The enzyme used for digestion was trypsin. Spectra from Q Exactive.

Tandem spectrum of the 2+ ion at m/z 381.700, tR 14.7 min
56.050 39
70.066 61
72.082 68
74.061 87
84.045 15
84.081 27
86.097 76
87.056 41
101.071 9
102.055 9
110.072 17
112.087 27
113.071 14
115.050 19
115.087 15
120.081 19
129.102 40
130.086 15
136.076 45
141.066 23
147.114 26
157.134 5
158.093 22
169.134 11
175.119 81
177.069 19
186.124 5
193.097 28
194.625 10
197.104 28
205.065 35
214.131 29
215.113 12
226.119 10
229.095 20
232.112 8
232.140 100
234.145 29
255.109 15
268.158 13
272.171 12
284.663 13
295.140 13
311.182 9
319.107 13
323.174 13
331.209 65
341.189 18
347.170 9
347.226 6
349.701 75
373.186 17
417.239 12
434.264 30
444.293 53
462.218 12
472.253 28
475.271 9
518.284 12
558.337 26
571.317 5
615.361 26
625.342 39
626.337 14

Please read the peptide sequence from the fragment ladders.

Given a precursor m/z of 381.700 and a charge of 2+, the neutral mass equals 761.385 Da.

Reading the y ions from the C-terminus, with water plus a proton (19.018) as the start:
y1 175.119: +156.101 = R
y2 232.140: +57.021 = G
y3 331.209: +99.069 = V
y4 444.293: +113.084 = L/I
y5 558.337: +114.044 = N
y6 615.361: +57.024 = G
Delta (MH+ - last y): 147.03 = M(+15.99)

The b series is read from the N-terminus and starts from a proton (1.007):
b2 205.065: +204.058 = possibly G + M(+15.99) (order not shown)
b3 319.107: +114.042 = N

Matched peptide: M[+15.9949]GNLVGR. Calculated mass: 761.385 Da. The mass differences alone cannot distinguish L from I.

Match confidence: 99%
Assignments: [(232.14, "y2"), (175.12, "y1"), (86.10, "immonium L/I"), (349.70, "p-CH4SO++"), (72.08, "immonium V"), (331.21, "y3"), (444.29, "y4"), (87.06, "immonium N"), (205.07, "b2"), (214.13, "y2-H2O"), (112.09, "immonium R-NH3"), (558.34, "y5"), (615.36, "y6"), (141.07, "b2-CH4SO"), (158.09, "y1-NH3"), (177.07, "a2"), (373.19, "p-NH3++"), (255.11, "b3-CH4SO"), (319.11, "b3"), (215.11, "y2-NH3")]